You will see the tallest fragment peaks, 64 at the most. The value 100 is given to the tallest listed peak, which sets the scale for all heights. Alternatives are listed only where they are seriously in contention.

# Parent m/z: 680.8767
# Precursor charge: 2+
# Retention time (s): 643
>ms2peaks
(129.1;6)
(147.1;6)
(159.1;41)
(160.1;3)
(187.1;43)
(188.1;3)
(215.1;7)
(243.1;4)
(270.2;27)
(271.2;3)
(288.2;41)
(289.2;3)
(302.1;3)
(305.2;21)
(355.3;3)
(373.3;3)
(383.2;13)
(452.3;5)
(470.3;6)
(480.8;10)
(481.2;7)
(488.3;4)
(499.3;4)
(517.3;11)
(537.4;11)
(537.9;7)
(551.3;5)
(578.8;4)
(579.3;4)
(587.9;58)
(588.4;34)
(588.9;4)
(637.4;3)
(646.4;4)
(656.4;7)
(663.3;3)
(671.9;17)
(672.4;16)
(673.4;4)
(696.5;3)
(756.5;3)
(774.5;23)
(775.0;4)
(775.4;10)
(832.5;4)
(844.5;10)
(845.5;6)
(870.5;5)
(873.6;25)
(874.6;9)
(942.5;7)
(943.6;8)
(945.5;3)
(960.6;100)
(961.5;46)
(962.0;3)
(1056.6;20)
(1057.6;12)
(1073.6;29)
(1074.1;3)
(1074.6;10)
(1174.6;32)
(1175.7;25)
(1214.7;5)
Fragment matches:
y1 +K	147.1
y3 +GT	305.2
y5 +PD	517.3
y7 +TR	774.5
y8 +V	873.6
y9 +S	960.6
y9++	480.8
y10 +I	1073.6
y10++	537.4
y11 +T	1174.6
y11++	587.9
y12++ +V	637.4
b2 +SV	187.1
b3 +T	288.2
b5 +IS	488.3
b8 +VTR	844.5
b10 +PD	1056.6
b12 +GT	1214.7
y1-H2O	129.1
y5-H2O	499.3
y6-NH3	656.4
y7-H2O	756.5
y9-H2O	942.5
y9-NH3	943.6
b3-H2O	270.2
b4-H2O	383.2
b5-H2O	470.3
a2	159.1
a4	373.3
precursor-H2O++	671.9
b8 13C	845.5
y8 13C	874.6
y9 13C	961.5
b10 13C	1057.6
y11 13C	1175.7
Rank 1: SVTISVTRPDGTK
Chance of being right: 99%
Molecular formula: C57H101N17O21
Share of listed intensity explained: 80%
Protein match: LTD domain-containing protein (Nmar_0616, A9A383)
Residues: 646-658
Order not fixed by the main ion series: T7-R8, P9-D10, G11-T12

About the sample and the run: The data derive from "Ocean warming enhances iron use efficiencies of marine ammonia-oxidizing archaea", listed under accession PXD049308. This one is from Nitrosopumilus maritimus SCM1. Mid-exponential cells; proteins extracted by modified bead-beating method, trypsin digested; LC-MS/MS on Dionex nanoLC coupled to Thermo Orbitrap Fusion. Sample details: strain: SCM1; material: whole cells; medium: trace metal clean medium with 1 mM ammonia. The proteins underwent trypsin digestion. MS used: Orbitrap Fusion. Fragment tolerance: 0.5 m/z.